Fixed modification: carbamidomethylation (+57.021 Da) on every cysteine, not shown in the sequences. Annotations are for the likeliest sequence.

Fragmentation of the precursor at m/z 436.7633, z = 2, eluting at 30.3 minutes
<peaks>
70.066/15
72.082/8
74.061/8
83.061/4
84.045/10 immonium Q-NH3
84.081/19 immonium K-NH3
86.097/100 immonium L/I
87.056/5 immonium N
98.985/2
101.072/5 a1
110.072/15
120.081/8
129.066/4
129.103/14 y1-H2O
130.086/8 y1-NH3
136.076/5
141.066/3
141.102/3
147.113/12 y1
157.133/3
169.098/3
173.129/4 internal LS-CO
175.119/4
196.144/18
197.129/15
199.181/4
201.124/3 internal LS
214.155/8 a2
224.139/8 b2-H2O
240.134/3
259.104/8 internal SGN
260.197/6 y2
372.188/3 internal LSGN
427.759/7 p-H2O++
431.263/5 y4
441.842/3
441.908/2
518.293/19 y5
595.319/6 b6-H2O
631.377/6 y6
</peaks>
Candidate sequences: {"QLLSGNLK": "high"}
Modified residues: none
Precursor mass error: -0.8 ppm
Explained intensity: 66%
Cleavages seen: 5 of 7
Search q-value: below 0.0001
Order taken from the database: Q1-L2, G5-N6

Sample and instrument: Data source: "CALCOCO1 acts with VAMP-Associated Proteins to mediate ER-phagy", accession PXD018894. Taxonomy: Homo sapiens. Conditions of this sample: strain: Flp-In T-REx HEK293; material: cell lysate; genotype: stable expression of EGFP-CALCOCO1; treatment: bait: EGFP-CALCOCO1; extract: GFP immunoprecipitate. The protease used was trypsin. Fragmentation: HCD; instrument: Q Exactive.